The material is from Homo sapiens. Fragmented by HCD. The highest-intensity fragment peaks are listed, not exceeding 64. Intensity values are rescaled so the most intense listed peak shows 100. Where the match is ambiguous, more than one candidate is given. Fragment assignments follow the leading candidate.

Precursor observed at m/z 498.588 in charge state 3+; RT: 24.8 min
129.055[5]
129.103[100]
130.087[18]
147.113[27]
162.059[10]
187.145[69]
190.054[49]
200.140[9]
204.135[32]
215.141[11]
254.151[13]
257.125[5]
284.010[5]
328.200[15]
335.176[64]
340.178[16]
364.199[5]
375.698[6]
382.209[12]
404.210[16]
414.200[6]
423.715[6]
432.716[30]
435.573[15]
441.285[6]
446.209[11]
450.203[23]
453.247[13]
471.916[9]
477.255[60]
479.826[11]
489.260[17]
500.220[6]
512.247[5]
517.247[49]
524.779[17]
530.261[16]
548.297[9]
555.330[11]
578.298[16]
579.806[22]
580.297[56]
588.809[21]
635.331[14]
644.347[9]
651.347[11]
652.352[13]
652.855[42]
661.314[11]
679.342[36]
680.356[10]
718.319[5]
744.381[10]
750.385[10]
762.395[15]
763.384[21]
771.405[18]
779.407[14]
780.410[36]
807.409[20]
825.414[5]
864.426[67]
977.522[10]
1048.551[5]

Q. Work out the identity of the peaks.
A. {"y1-H2O": 129.103, "y1-NH3": 130.087, "y1": 147.113, "a1": 162.059, "b1": 190.054, "y2": 204.135, "b2-CH4SO": 254.151, "int. KQA": 328.200, "y3": 335.176, "y6^2+": 340.178, "y7^2+": 375.698, "b3-CH4SO": 382.209, "y8^2+": 404.210, "y9-H2O^2+": 423.715, "y9^2+": 432.716, "y13^3+": 435.573, "int. KQAL": 441.285, "b3": 446.209, "y4": 450.203, "b4-CH4SO": 453.247, "precursor-CH4SO^3+": 477.255, "y10^2+": 489.260, "b4-NH3": 500.220, "b4": 517.247, "y11^2+": 524.779, "y5": 578.298, "y12-H2O^2+": 579.806, "b11^2+": 580.297, "y12^2+": 588.809, "y13-NH3^2+": 644.347, "y13^2+": 652.855, "y6": 679.342, "b7": 744.381, "y7": 750.385, "y8": 807.409, "y9": 864.426, "y10": 977.522, "y11": 1048.551}

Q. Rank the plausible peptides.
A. [Acetyl]-M[Oxidation]KQALGGATKDMGK - 99%